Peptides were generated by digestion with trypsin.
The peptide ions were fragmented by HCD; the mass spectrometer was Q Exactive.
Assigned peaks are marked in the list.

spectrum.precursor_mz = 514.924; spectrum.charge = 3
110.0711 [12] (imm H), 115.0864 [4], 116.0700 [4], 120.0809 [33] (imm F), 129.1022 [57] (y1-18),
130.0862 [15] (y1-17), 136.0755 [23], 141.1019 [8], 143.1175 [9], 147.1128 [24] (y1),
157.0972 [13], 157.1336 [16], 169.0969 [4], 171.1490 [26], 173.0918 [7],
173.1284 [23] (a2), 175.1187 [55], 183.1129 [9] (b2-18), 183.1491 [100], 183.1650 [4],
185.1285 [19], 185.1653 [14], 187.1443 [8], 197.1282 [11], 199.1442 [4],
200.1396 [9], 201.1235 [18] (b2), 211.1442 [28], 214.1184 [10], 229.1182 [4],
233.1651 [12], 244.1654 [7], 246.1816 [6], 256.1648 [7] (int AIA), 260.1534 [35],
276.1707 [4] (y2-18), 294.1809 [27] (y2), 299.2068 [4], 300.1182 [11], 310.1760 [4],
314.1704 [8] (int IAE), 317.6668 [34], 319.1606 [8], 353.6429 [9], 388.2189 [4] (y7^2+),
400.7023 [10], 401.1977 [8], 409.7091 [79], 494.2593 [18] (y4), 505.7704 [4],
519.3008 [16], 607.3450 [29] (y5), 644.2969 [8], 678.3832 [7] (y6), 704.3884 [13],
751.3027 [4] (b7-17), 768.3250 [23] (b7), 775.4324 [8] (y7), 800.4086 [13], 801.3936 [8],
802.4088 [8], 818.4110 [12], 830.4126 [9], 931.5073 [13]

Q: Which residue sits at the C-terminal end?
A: It is lysine (K).

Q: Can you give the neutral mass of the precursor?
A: The value is 1541.750 Da, the product of (m/z − 1.00728) and 3.

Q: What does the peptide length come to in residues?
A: The peptide is 14 residues long.

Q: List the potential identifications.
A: SLDHSNNPAIAEFK
Posterior probability: 0.99
Competing matches: n/a